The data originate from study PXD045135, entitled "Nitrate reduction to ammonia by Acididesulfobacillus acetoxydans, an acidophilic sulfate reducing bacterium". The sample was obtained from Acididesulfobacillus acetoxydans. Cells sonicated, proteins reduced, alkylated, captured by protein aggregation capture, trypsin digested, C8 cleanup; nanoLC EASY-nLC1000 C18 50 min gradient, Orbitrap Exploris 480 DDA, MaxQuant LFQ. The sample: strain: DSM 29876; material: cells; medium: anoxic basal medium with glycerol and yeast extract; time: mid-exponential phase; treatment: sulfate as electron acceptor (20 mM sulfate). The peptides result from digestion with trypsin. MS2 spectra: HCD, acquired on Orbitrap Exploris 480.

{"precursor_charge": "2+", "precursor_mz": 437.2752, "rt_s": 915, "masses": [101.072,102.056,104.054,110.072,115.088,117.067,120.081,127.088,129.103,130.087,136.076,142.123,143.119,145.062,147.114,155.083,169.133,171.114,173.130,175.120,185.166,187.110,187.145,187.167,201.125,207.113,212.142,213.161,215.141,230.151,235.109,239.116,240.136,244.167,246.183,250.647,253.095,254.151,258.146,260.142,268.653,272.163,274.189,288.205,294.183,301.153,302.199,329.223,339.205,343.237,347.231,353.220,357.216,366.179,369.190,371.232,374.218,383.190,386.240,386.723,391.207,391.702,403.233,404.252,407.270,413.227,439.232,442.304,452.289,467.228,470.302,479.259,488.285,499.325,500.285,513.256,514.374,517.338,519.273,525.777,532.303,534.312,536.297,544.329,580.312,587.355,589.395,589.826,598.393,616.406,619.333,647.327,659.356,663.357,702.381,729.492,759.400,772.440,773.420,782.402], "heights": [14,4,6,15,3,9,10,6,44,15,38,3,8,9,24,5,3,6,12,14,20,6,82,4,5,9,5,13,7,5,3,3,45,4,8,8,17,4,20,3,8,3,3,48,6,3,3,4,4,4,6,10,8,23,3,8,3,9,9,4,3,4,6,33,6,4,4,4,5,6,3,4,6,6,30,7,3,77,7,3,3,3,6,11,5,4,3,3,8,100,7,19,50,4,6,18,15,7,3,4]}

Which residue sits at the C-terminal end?
It is lysine (K).

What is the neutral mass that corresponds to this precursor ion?
With 1.00728 as the proton mass, (m/z − 1.00728) × 2 = 872.536 Da.

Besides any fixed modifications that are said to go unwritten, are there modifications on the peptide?
Nope.

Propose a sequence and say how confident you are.
GSIVIGTVK (99%)

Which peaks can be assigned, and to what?
mz,ion
616.406,y6
517.338,y5
240.136,b3-18
129.103,y1-18
404.252,y4
147.114,y1
258.146,b3
729.492,y7
130.087,y1-17
117.067,a2
145.062,b2
386.240,y4-18
246.183,y2
357.216,b4
371.232,int VIGT
598.393,y6-18
499.325,y5-18
347.231,y3
230.151,a3
452.289,b5-18
329.223,y3-18
339.205,b4-18
442.304,a5
254.151,int IGT-18
272.163,int IGT
470.302,b5
Probably mixed in: TIDHLFK (2+), giving b2 215.141, y2 294.183, y3 407.270, b4 467.228, y4 544.329, b5 580.312, y5 659.356, y6 772.440